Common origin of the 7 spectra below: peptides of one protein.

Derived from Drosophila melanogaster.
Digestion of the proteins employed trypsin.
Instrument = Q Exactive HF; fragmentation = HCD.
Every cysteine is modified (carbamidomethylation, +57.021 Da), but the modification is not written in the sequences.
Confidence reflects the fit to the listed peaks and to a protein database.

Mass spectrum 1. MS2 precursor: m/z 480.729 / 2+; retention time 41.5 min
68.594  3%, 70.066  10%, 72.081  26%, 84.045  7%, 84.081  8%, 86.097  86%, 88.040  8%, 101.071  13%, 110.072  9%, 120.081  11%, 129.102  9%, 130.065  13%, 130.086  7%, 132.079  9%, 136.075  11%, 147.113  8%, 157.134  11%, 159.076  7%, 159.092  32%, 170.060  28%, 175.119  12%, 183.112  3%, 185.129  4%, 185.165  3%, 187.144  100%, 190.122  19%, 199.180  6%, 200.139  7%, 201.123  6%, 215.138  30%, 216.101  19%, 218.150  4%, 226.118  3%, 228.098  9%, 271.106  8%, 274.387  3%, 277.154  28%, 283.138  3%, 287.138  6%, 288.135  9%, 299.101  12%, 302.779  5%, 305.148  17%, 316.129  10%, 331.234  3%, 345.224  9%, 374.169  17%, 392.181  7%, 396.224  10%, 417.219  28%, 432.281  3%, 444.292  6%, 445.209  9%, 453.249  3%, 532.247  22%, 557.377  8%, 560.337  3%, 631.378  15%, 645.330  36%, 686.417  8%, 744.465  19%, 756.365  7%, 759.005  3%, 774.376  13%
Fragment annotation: y1 at 175.119, y4 at 417.219, y5 at 532.247, y6 at 645.330, y7 at 774.376, b2 at 316.129, y7-H2O at 756.365, a2 at 288.135, immonium E-H2O at 84.045, immonium L/I at 86.097, immonium D at 88.040, immonium W at 159.092
First choice: WEIDANGR (99%)
Probable second peptide in the scan: TLIAQTIAK, 2+, precursor 479.80. Ions: y1 at 147.113, b2 at 215.138, y2 at 218.150, y3 at 331.234, y4 at 432.281, y5 at 560.337, y6 at 631.378, y7 at 744.465

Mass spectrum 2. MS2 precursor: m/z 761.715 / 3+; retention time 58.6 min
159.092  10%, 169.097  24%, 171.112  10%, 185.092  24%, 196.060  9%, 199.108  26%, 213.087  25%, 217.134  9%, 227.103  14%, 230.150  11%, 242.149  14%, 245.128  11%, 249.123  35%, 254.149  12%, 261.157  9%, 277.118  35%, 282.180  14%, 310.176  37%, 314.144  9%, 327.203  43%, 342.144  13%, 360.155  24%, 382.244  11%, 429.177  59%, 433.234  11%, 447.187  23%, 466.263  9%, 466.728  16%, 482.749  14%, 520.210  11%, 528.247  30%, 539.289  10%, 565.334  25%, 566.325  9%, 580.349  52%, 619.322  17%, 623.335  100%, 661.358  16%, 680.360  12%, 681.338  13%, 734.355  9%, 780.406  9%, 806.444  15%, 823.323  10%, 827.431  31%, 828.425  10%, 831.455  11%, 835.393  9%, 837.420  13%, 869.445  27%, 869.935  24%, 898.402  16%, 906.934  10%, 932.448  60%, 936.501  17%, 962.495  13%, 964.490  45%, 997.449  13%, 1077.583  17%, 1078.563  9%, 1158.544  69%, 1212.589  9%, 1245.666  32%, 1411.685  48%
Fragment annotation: y2 at 261.157, y4 at 433.234, y5 at 619.322, y6 at 734.355, y7 at 835.393, y8 at 932.448, y8²⁺ at 466.728, y10 at 1158.544, y13 at 1411.685, y16²⁺ at 869.445, y18²⁺ at 962.495, b2 at 213.087, b3 at 360.155, b4 at 447.187, b3-H2O at 342.144, b4-H2O at 429.177, b5-H2O at 528.247, a2 at 185.092, internal-PGV at 254.149, internal-PTK at 327.203, internal-KPGV at 382.244, internal-PTKPGV at 580.349, immonium W at 159.092
First choice: DPFSVPTKPGVPEPTDWTANK (99%)
Probable second peptide in the scan: FEPALHFDVGVYK, 2+, precursor 761.39. Ions: b2 at 277.118, y2 at 310.176, y4 at 466.263, y5 at 565.334, y6 at 680.360, y7 at 827.431, y8 at 964.490, y11 at 1245.666

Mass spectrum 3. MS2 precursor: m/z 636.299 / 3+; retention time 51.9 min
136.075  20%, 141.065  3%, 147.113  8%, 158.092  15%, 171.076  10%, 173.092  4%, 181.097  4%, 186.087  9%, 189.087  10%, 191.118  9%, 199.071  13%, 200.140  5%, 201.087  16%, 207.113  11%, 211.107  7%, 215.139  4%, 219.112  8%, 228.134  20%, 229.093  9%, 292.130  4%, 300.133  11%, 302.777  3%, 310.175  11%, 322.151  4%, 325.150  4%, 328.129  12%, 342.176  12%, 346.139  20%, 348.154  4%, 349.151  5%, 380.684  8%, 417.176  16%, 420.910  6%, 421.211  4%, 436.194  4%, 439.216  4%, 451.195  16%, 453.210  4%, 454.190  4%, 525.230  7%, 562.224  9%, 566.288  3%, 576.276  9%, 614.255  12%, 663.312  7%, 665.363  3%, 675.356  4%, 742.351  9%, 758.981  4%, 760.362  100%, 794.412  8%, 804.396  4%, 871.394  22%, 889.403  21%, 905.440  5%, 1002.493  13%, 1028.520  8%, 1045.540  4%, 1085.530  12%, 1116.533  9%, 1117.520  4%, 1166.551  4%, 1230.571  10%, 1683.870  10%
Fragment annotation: y1 at 147.113, y2 at 310.175, y3 at 439.216, y4 at 576.276, y5 at 663.312, y6 at 760.362, y6²⁺ at 380.684, y7 at 889.403, y8 at 1002.493, y9 at 1116.533, y10 at 1230.571, y3-H2O at 421.211, y3-H2O²⁺ at 211.107, y6-H2O at 742.351, y7-H2O at 871.394, b2-H2O at 199.071, b3-H2O at 346.139, b4-H2O at 417.176, a2 at 189.087, internal-AE-CO at 173.092, internal-FA-CO at 191.118, internal-LN-CO at 200.140, internal-AE at 201.087, internal-FA at 219.112, internal-LN at 228.134, internal-NN at 229.093, internal-PSH at 322.151, internal-LNN at 342.176, internal-FAE at 348.154, internal-EPSH at 451.195, internal-PSHEY at 614.255, immonium Y at 136.075
First choice: ESFAELNNLEPSHEYK (99%)

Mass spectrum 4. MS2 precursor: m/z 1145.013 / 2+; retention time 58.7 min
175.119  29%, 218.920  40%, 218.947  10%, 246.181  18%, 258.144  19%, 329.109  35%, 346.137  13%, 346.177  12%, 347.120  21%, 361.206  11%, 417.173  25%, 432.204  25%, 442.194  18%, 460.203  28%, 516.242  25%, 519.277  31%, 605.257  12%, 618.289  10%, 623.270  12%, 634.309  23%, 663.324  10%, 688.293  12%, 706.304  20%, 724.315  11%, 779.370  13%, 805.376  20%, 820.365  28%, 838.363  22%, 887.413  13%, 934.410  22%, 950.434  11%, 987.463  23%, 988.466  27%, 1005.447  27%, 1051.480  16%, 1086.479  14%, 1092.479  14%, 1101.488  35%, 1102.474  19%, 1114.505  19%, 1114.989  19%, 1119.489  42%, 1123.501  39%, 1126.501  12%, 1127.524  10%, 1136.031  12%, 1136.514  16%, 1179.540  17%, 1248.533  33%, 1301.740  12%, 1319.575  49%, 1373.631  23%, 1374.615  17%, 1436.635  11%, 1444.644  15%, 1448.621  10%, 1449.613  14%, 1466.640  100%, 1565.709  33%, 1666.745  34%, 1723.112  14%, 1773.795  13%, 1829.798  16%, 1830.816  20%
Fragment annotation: y2 at 246.181, y3 at 361.206, y5 at 519.277, y6 at 634.309, y8 at 820.365, y9 at 934.410, y10 at 1005.447, y11 at 1119.489, y12 at 1248.533, y13 at 1319.575, y14 at 1466.640, y15 at 1565.709, y16 at 1666.745, y21²⁺ at 1101.488, b4 at 347.120, b5 at 460.203, b6 at 623.270, b7 at 724.315, y11-NH3 at 1102.474, y14-H2O at 1448.621, y14-NH3 at 1449.613, y21-H2O²⁺ at 1092.479, b4-H2O at 329.109, b5-H2O at 442.194, b6-H2O at 605.257, b7-H2O at 706.304, b8-H2O at 805.376, internal-SGI at 258.144
First choice: SDSGIYTVFAENANGEDSADVK (99%)

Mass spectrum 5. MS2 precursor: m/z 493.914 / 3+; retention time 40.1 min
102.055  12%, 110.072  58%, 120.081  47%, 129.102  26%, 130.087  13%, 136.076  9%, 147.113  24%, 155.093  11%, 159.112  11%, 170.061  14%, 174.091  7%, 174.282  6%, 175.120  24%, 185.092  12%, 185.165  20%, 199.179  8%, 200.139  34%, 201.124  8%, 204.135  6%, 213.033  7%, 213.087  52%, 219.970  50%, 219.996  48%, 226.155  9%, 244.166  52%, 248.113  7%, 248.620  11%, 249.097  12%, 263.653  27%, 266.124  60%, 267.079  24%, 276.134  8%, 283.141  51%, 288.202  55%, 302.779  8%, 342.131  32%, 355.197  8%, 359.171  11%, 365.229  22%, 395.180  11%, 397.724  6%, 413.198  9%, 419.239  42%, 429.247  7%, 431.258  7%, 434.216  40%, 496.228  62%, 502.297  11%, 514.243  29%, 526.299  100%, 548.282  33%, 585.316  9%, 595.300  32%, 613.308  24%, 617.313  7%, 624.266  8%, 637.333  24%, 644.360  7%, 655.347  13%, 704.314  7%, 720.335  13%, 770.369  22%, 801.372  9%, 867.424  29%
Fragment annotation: y1 at 147.113, y2 at 244.166, y4 at 429.247, y5 at 526.299, y5²⁺ at 263.653, y6 at 655.347, y7 at 770.369, y8 at 867.424, y8²⁺ at 434.216, b2 at 266.124, b3 at 413.198, b4 at 514.243, b5 at 613.308, y1-H2O at 129.102, y1-NH3 at 130.087, y2-H2O at 226.155, y3-NH3 at 355.197, y6-H2O at 637.333, b2-H2O at 248.113, b2-NH3 at 249.097, b3-H2O at 395.180, b4-H2O at 496.228, b4-H2O²⁺ at 248.620, b5-H2O at 595.300, a5 at 585.316, internal-PD-CO at 185.092, internal-TV at 201.124, internal-PD at 213.087, internal-QF at 276.134, internal-PGQ at 283.141, internal-PDE at 342.131, internal-PDEPGQ at 624.266, immonium E at 102.055, immonium H at 110.072, immonium F at 120.081
First choice: HQFTVPDEPGQPK (99%)

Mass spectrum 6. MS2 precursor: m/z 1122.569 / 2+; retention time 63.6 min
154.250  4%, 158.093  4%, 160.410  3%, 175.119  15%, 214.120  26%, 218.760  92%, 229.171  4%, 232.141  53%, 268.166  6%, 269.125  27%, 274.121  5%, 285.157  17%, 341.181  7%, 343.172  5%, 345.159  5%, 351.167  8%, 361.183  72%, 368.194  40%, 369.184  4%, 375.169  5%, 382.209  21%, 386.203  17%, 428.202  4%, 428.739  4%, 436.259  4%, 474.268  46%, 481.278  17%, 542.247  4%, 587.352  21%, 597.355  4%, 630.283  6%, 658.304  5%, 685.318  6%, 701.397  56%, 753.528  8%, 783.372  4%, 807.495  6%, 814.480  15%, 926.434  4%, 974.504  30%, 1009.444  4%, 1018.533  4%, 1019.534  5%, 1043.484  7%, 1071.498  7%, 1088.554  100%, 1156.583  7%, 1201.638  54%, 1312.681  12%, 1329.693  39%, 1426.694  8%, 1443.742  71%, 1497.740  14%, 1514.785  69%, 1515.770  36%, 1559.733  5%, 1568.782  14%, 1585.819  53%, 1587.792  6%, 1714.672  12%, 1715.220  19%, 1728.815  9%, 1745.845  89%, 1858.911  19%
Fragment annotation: y1 at 175.119, y2 at 232.141, y3 at 361.183, y4 at 474.268, y5 at 587.352, y6 at 701.397, y7 at 814.480, y8 at 974.504, y9 at 1088.554, y10 at 1201.638, y11 at 1329.693, y12 at 1443.742, y13 at 1514.785, y14 at 1585.819, y15 at 1745.845, y16 at 1858.911, b2 at 214.120, b3 at 285.157, b4 at 386.203, b10 at 1043.484, b11 at 1156.583, y1-NH3 at 158.093, y3-H2O at 343.172, y11-NH3 at 1312.681, y13-NH3 at 1497.740, y14-NH3 at 1568.782, y15-NH3 at 1728.815, b4-H2O at 368.194, b5-H2O at 481.278, internal-IC at 274.121, internal-ICA at 345.159, internal-TIC at 375.169
First choice: VNATICAANQINCINLIEGR (99%)

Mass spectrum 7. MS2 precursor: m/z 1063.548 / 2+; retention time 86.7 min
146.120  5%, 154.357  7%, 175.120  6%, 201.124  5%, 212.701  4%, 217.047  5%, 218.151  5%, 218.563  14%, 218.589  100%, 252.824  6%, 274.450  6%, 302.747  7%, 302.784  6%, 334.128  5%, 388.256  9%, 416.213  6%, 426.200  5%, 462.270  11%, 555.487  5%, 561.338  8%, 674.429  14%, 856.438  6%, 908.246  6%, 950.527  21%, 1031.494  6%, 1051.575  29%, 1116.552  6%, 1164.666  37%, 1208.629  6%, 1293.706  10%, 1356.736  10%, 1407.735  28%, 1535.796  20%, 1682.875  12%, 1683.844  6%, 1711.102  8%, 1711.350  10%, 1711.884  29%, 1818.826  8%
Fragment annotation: y1 at 175.120, y4 at 462.270, y5 at 561.338, y6 at 674.429, y8 at 950.527, y9 at 1051.575, y10 at 1164.666, y11 at 1293.706, y12 at 1407.735, y13 at 1535.796, y14 at 1682.875, b5-H2O at 426.200, internal-SL at 201.124
First choice: GESGLFQNELTFEIVSSLR (99%)

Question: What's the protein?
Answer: Bent, isoform F (bt, D1YSG0).